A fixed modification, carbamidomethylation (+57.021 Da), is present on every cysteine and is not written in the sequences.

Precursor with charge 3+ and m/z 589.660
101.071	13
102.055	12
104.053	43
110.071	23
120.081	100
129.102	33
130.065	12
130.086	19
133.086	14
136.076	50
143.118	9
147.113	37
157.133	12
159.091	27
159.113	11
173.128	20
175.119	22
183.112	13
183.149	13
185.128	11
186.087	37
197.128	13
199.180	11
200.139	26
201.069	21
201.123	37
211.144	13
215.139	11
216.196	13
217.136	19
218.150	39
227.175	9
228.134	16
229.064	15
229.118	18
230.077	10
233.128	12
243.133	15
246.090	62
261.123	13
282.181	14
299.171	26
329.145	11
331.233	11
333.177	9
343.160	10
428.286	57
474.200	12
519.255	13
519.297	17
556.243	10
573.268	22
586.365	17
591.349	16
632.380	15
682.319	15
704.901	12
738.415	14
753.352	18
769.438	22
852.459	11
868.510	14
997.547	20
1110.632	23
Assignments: y1 +K 147.113 | y2 +A 218.150 | y3 +I 331.233 | y5 +GM 519.297 | y6 +L 632.380 | y7 +H 769.438 | y8 +V 868.510 | y9 +E 997.547 | y10 +L 1110.632 | y13(2+) +GQI 704.901 | b2 +MN 246.090 | y1-H2O 129.102 | y1-NH3 130.086 | y2-H2O 200.139 | y2-NH3 201.123 | b2-NH3 229.064 | int IGQ 299.171 | imm(Q) 101.071 | imm(E) 102.055 | imm(M) 104.053 | imm(H) 110.071
Match: MNIGQILEVHLGMIAK (0.99)
Formula: C78H135N21O21S2 | Matched intensity: 40% | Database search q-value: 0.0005 | Stretches of unproven order: M1-N2, G4-I6, G12-M13

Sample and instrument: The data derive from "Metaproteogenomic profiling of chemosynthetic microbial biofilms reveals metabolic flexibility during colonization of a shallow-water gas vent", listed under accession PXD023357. Sample details: organism: microbial mat metagenome (Epsilon- and Gammaproteobacteria); material: filamentous microbial biofilm; setting: shallow-water marine gas vent, about 3 m depth; extract: total protein, Laemmli buffer and urea, in-gel trypsin digest; method: label-free nanoLC-MS/MS, C18, Q Exactive HF, data-dependent acquisition. Protein cleavage by trypsin.